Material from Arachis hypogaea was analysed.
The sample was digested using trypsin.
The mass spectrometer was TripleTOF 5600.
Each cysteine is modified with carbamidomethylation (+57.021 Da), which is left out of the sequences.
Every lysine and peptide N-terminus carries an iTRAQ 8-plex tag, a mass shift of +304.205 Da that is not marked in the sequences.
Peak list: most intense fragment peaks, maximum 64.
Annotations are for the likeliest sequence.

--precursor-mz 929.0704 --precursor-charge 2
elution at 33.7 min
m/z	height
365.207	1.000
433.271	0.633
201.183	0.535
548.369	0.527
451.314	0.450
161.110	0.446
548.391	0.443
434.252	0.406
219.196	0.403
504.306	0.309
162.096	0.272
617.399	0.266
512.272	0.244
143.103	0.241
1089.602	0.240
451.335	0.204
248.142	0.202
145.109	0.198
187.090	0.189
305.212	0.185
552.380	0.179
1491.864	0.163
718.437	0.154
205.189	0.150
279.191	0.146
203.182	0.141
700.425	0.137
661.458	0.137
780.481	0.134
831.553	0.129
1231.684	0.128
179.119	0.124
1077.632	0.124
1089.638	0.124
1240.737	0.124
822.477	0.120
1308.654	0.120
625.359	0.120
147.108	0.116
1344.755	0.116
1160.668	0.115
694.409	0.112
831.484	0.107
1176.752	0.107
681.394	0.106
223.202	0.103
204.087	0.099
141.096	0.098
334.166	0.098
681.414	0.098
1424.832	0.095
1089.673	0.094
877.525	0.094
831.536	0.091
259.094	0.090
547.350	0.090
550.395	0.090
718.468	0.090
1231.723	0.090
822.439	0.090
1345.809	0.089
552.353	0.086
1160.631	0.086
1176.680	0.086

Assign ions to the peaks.
305.212 -> intact tag, 433.271 -> b1+, 451.314 -> y1+, 504.306 -> b2+, 617.399 -> b3+, 681.414 -> y3+, 700.425 -> b4-H2O+, 718.437 -> b4+, 780.481 -> y4+, 831.536 -> b5+, 1176.752 -> b8+, 1240.737 -> y8+

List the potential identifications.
{"QALTLVFVETK": "very strong, 99%"}

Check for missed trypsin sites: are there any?
It has none.

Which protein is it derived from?
RNA helicase (Ahy_B04g069226, A0A444ZBY6), residues 439 to 449 (not unique: other genes encoding it, 2).